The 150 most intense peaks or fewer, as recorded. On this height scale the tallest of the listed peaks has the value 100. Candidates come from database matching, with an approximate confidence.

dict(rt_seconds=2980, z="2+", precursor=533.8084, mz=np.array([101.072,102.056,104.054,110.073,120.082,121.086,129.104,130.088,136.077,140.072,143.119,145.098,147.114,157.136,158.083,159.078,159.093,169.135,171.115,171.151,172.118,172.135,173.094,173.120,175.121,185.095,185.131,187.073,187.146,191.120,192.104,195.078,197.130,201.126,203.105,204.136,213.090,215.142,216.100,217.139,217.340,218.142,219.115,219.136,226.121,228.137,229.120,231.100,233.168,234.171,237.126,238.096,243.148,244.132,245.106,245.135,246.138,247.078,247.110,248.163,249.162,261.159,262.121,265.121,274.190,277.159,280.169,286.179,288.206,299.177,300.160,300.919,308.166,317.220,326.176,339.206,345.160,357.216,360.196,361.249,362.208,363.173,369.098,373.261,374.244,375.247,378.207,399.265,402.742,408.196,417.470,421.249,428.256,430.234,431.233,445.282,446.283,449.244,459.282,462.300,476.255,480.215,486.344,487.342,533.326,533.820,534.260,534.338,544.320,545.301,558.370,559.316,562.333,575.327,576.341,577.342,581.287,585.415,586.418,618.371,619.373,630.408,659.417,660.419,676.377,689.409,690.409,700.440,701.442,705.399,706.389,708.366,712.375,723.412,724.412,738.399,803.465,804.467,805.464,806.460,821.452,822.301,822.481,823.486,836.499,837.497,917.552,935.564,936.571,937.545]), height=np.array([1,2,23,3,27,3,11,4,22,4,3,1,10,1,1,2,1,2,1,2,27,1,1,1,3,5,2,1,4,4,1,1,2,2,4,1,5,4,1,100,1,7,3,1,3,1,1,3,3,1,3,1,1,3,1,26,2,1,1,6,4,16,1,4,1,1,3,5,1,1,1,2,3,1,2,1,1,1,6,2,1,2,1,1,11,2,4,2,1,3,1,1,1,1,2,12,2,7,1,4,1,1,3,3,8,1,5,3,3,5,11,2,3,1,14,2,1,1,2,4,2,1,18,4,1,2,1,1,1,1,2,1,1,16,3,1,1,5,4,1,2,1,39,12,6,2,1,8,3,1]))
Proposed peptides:
- MLYTLALNK (confidence 99%)
Modifications: none
Chemical formula: C49H83N11O13S
Precursor error: +12.2 ppm
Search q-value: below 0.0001
Precursor neutral mass: 1065.602 Da
Order not fixed by the main ion series: none
Peak labels:
  217.14 a2
  822.48 y7
  245.14 b2
  104.05 imm M
  136.08 imm Y
  659.42 y6
  261.16 y2
  445.28 y4
  823.49 y7 iso1
  374.24 y3
  558.37 y5
  129.10 y1-H2O
  147.11 y1
  935.56 y8
  218.14 a2 iso1
  449.24 internal-YTLA
  360.20 internal-LYT-H2O
  804.47 y7-H2O
  286.18 internal-TLA
  215.14 internal-TL
  187.15 internal-TL-CO
  130.09 y1-NH3
  378.21 internal-LYT
  249.16 internal-LY-CO
  265.12 internal-YT
  805.46 y7-H2O iso1
  660.42 y6 iso1
  936.57 y8 iso1
  237.13 internal-YT-CO
  244.13 y2-NH3
  408.20 b3
  185.13 internal-LA
  246.14 b2 iso1
  399.27 internal-TLAL
  197.13 internal-TL-H2O
  446.28 y4 iso1
  375.25 y3 iso1
  228.14 internal-LN
  243.15 y2-H2O
  277.16 internal-LY
  357.22 y3-NH3
  917.55 y8-H2O
  402.74 y7-H2O^2+
  247.11 internal-YT-H2O
  459.28 y8-H2O^2+
  299.18 internal-ALN
  157.14 internal-LA-CO
  428.26 y4-NH3
Likely also present: ETLFNTLTK (2+, m/z 533.80): b2 231.10, y2 248.16, y3 361.25, y4 462.30, y5 576.34, y6 723.41, y7 836.50, y8 937.55

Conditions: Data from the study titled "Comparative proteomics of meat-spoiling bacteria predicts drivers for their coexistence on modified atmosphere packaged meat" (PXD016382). The sample: material: bacterial cells; medium: meat simulation medium; time: exponential growth phase. Digestion enzyme: trypsin. Spectra were recorded on Q Exactive HF-X using HCD fragmentation.